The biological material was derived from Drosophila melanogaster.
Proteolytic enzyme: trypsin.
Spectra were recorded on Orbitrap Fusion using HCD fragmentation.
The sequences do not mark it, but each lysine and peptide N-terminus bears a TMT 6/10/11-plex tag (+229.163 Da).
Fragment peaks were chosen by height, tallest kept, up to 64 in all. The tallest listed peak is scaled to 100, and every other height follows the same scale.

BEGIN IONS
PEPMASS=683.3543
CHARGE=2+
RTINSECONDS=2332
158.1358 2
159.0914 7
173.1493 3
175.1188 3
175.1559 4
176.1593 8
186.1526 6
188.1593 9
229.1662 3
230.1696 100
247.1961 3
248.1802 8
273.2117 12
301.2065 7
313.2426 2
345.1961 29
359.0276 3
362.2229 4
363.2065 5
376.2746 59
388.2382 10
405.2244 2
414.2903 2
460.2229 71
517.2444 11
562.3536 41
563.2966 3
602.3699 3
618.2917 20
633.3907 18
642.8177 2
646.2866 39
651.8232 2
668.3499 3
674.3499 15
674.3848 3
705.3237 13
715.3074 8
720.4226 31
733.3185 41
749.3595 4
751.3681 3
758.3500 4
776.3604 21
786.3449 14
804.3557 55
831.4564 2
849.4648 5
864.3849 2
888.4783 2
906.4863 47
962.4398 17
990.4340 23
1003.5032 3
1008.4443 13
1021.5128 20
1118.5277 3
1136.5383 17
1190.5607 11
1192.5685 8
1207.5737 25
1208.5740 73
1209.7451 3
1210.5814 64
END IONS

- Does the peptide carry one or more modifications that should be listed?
  Modifications to report: none.

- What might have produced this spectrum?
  {"DDGESAWK": "very strong"}

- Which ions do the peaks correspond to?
  159.0914 -> imm. W, 230.1696 -> tag ion, 345.1961 -> b1, 376.2746 -> y1, 460.2229 -> b2, 517.2444 -> b3, 562.3536 -> y2, 618.2917 -> a4, 633.3907 -> y3, 646.2866 -> b4, 674.3499 -> prec-H2O^2+, 705.3237 -> a5, 715.3074 -> b5-H2O, 720.4226 -> y4, 733.3185 -> b5, 776.3604 -> a6, 786.3449 -> b6-H2O, 804.3557 -> b6, 831.4564 -> y5-H2O, 849.4648 -> y5, 888.4783 -> y6-H2O, 906.4863 -> y6, 962.4398 -> a7, 990.4340 -> b7, 1003.5032 -> y7-H2O, 1021.5128 -> y7

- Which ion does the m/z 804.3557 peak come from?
  m/z 804.3557 = b6; the first 6 residues (DDGESA), charge 1+.

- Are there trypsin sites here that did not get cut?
  Zero.

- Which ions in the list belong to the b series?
  b1, b2, b3, b4, b5, b6 and b7.